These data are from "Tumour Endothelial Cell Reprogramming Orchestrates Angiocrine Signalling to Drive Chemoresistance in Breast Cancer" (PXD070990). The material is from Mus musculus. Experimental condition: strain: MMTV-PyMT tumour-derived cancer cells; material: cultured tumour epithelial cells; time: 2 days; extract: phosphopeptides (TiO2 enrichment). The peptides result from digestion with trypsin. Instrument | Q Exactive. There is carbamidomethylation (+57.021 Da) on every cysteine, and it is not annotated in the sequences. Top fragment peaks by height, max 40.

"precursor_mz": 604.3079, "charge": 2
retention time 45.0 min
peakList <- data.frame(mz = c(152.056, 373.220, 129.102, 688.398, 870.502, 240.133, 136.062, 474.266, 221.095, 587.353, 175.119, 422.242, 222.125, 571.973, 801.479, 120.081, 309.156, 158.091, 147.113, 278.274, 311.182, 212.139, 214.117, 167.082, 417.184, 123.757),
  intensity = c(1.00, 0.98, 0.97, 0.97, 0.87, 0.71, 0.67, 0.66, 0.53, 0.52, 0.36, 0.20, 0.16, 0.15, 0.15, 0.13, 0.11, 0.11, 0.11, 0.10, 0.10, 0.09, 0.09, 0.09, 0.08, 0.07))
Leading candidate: (-17.03)-QKS(+79.97)LTLTPTR
Confidence: 99%
Competing matches: none
Modified residues: cyclisation to pyroglutamate on the N-terminus and phosphorylation on S3
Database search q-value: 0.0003
Observed mass: 1206.601 Da
Residues the ladder does not order: Q1-K2, P8-T9
Fragment ions: y1-NH3 at 158.091 | y1 at 175.119 | a2 at 212.139 | b2-H2O at 222.125 | b2 at 240.133 | b3-H3PO4 at 309.156 | y3 at 373.220 | b4-H3PO4 at 422.242 | y4 at 474.266 | y5 at 587.353 | y6 at 688.398 | y7 at 801.479 | y8-H3PO4 at 870.502